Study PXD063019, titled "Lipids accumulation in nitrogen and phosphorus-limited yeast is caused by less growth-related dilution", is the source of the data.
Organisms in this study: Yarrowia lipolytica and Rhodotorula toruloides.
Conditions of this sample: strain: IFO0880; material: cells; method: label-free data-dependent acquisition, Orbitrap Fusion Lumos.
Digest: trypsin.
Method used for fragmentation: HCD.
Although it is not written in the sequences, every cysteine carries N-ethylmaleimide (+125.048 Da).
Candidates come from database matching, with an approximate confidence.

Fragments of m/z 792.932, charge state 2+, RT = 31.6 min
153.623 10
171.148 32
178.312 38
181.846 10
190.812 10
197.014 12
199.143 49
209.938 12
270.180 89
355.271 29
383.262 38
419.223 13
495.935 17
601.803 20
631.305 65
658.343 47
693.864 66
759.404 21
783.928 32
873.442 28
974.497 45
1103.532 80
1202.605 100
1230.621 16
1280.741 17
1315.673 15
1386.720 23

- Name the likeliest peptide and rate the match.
  VVAIVETNKPDNTGK
Probability correct: 0.99

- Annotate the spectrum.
  171.148 -> a2 | 199.143 -> b2 | 270.180 -> b3 | 355.271 -> a4 | 383.262 -> b4 | 419.223 -> y4 | 601.803 -> y11^2 | 631.305 -> y6 | 658.343 -> y12^2 | 693.864 -> y13^2 | 759.404 -> y7 | 783.928 -> prec-H2O^2 | 873.442 -> y8 | 974.497 -> y9 | 1103.532 -> y10 | 1202.605 -> y11 | 1315.673 -> y12 | 1386.720 -> y13

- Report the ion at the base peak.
  The ion y11 accounts for m/z 1202.605: the last 11 residues (VETNKPDNTGK), charge 1+.

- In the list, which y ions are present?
  y4, y6, y7, y8, y9, y10, y11, y12 and y13.

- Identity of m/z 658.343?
  Peak m/z 658.343 -> y12^2: the last 12 residues (IVETNKPDNTGK), charge 2+.

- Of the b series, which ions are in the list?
  b2, b3 and b4.